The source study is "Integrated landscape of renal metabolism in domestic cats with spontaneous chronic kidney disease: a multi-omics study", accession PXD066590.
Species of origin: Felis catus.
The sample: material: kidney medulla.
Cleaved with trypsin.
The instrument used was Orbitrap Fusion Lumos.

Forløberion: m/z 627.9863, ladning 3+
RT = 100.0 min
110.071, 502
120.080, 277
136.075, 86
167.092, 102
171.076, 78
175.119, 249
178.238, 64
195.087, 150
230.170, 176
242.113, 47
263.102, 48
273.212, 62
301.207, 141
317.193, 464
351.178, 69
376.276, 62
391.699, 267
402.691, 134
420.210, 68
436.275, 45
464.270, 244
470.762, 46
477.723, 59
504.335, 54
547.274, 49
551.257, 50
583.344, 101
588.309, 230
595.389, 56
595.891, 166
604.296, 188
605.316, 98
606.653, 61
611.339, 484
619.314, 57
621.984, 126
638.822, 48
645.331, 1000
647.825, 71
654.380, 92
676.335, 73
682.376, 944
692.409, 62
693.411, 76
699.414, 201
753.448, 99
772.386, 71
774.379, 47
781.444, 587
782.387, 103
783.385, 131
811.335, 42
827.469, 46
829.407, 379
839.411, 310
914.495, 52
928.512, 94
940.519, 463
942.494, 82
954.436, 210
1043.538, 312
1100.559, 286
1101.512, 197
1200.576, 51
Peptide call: [TMT6plex]-AYFAVFDGHGGVDAAR
Confidence in the match: firm, 99%
Modifications: a TMT 6/10/11-plex tag on the N-terminus
Formula: C83[13C]4H125N22[15N]O24
Calculated mass: 1880.9372 Da
Mass error: -0.1 ppm
Backbone bonds with an ion: 13 of 15
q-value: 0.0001
Source protein: PPM-type phosphatase domain-containing protein (PPM1F, A0ABI8A8B7)
Protein positions: 192-207
Organism: Felis catus
Fragment assignments:
y1	175.119
y3	317.193
y6	588.309
y7	645.331
y8	782.387
y8^2	391.699
y9	839.411
y9^2	420.210
y10	954.436
y10^2	477.723
y11	1101.512
y11^2	551.257
y12	1200.576
b1	301.207
b2	464.270
b3	611.339
b4	682.376
b5	781.444
b6	928.512
b7	1043.538
b8	1100.559
b9^2	619.314
b10^2	647.825
b11^2	676.335
b13^2	783.385
b10-H2O^2	638.822
b13-H2O^2	774.379
a1	273.212
a2	436.275
a3	583.344
a4	654.380
a5	753.448
prec-H2O^3	621.984
internal GH-CO	167.092
internal GH	195.087
internal FD	263.102
internal HGGV	351.178
imm(H)	110.071
imm(F)	120.080
imm(Y)	136.075
tag ion	230.170